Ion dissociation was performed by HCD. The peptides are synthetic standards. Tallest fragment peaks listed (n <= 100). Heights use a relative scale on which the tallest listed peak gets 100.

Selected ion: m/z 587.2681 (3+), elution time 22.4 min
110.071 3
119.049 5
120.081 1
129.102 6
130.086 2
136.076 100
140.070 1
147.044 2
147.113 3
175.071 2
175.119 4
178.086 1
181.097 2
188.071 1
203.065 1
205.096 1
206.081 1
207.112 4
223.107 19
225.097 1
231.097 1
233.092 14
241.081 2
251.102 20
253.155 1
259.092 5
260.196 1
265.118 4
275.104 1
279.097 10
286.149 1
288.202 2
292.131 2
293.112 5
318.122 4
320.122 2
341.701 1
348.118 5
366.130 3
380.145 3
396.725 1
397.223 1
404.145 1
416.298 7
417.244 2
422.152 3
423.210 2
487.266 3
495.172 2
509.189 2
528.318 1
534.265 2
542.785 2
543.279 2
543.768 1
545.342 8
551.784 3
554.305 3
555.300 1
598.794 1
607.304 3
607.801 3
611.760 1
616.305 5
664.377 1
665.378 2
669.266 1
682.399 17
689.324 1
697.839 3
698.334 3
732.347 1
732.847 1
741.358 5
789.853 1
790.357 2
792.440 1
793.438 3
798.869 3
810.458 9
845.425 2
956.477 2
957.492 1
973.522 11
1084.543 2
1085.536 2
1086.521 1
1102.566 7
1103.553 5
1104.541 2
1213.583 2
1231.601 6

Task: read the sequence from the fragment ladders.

The precursor at m/z 587.2681 with charge 3+ has a neutral mass of 1758.782 Da.

From a start of water plus a proton (19.018), the y ions read from the C-terminal end:
y1 147.113: +128.095 = K
y2 260.196: +113.083 = L/I
y3 416.298: +156.102 = R
y4 545.342: +129.044 = E
y5 682.399: +137.057 = H
y6 810.458: +128.059 = Q
y7 973.522: +163.064 = Y
y8 1102.566: +129.044 = E
y9 1231.601: +129.035 = E
Spacing between the final y ion and MH+: 528.19 = an unassigned stretch

Starting from a proton (1.007), the b series reads from the N-terminus:
b2 279.097: +278.090 = tentatively D + Y, or F + M, or M + M(+15.99), order unknown
b3 366.130: +87.033 = S

Given the precursor mass, the b ion at 366.130 and the y ion at 1231.601 break bonds that are 163.07 apart: Y

Together the steps give [gap 278.090]SYEEYQHERLK, with each open stretch written as its mass. L is written for L/I.

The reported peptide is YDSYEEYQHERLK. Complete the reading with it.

The gap of 278.090 is YD, calculated 278.090.
The whole peptide comes to 1758.785 Da, against 1758.782 measured.

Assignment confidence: 99%
Peak labels: {"110.07": "imm(H)", "129.10": "y1-H2O", "130.09": "y1-NH3", "136.08": "imm(Y)", "147.11": "y1", "175.07": "int. DS-CO", "203.07": "int. DS", "231.10": "int. EE-CO", "241.08": "int. EE-H2O", "251.10": "a2", "259.09": "int. EE", "260.20": "y2", "265.12": "int. YE-CO", "275.10": "int. YE-H2O", "279.10": "b2", "286.15": "int. ER", "292.13": "int. YQ", "293.11": "int. YE", "341.70": "y5++", "348.12": "b3-H2O", "366.13": "b3", "380.15": "int. SYE", "396.73": "y6-H2O++", "397.22": "y6-NH3++", "416.30": "y3", "423.21": "int. HER", "487.27": "y7++", "495.17": "int. DSYE", "509.19": "int. SYEE", "528.32": "y4-NH3", "542.79": "y8-H2O++", "545.34": "y4", "551.78": "y8++", "607.30": "y9-H2O++", "607.80": "y9-H2O++ isotope", "616.31": "y9++", "665.38": "y5-NH3", "682.40": "y5", "689.32": "y10-NH3++", "697.84": "y10++", "732.35": "y11-H2O++", "732.85": "y11-NH3++", "741.36": "y11++", "790.36": "y12-NH3++", "792.44": "y6-H2O", "793.44": "y6-NH3", "798.87": "y12++", "810.46": "y6", "973.52": "y7", "1085.54": "y8-NH3", "1102.57": "y8", "1231.60": "y9"}